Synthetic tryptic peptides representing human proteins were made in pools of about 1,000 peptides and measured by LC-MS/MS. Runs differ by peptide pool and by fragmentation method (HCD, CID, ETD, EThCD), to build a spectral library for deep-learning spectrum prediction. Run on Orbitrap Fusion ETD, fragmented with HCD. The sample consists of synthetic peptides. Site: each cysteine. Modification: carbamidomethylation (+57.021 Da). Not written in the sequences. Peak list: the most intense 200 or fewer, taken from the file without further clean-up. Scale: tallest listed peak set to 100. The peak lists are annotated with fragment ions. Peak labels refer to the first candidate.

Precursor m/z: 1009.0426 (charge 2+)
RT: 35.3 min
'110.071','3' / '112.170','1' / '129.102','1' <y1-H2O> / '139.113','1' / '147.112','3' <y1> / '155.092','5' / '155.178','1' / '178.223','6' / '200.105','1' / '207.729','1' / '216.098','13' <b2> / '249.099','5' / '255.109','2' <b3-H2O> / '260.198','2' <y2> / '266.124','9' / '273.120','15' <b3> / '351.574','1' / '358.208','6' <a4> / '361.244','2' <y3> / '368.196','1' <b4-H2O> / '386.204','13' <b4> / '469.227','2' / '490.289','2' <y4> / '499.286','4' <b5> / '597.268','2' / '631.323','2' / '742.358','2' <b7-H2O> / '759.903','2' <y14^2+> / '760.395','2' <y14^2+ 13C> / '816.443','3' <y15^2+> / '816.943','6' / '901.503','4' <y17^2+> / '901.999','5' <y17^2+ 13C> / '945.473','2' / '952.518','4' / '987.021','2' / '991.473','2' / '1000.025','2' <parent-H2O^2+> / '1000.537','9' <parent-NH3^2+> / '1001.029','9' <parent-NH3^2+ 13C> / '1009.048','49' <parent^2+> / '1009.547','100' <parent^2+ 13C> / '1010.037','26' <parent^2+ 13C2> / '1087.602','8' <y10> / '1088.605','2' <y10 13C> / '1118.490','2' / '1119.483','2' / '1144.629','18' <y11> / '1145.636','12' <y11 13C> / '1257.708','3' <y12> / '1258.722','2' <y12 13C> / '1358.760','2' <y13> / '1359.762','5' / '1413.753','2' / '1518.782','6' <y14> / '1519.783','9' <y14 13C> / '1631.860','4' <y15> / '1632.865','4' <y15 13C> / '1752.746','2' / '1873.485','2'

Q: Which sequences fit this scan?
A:
- NTGIICTIGPASRSVETLK (confidence 99%)

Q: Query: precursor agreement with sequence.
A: We calculate m/z 1009.0410, so the error is +1.6 ppm.

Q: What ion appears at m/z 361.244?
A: Ion: y3. m/z: 361.244. Corresponds to the last 3 residues (TLK), charge 1+.

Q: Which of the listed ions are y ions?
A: y1, y2, y3, y4, y10, y11, y12, y13, y14, y15 and y17.